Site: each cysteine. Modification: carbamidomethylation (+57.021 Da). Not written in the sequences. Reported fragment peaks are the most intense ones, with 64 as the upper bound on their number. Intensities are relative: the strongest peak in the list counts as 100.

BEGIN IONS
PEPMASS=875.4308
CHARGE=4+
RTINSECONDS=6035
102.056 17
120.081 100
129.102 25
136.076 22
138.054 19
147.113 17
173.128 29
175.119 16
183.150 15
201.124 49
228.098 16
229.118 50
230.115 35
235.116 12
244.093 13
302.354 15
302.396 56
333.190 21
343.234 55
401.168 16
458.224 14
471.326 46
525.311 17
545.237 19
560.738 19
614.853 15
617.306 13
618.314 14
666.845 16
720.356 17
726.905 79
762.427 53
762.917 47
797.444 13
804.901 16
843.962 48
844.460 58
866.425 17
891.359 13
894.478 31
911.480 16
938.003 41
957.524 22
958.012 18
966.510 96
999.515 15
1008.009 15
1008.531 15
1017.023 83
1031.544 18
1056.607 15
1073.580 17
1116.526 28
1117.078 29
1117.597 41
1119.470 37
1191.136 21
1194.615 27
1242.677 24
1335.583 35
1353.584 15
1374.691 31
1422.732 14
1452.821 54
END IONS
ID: VEGDTCSLNEFTITGSTYAPIGEVQKDDKPVK, secure
PTMs: only the fixed ones
Calculated monoisotopic mass: 3497.6872 Da
Error: +2.0 ppm
Measured neutral mass: 3497.694 Da
Annotation: y1 147.113, y3 343.234, y4 471.326, y8 957.524, y9 1056.607, y11 1242.677, y13 1452.821, y13 2+ 726.905, y14 2+ 762.427, y15 2+ 843.962, y16 2+ 894.478, y17 2+ 938.003, y18 2+ 966.510, y19 2+ 1017.023, y20 2+ 1073.580, b2 229.118, b4 401.168, b12 1353.584, y1-H2O 129.102, y18-NH3 2+ 958.012, y19-H2O 2+ 1008.009, y19-NH3 2+ 1008.531, b12-H2O 1335.583, a2 201.124, internal-NE 244.093, E immonium 102.056, F immonium 120.081, Y immonium 136.076, y14 2+ isotope 762.917, y15 2+ isotope 844.460

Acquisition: Organisms in this study: Mus musculus and Rattus norvegicus. The protein sample was treated with trypsin for digestion. Fragmentation technique: HCD.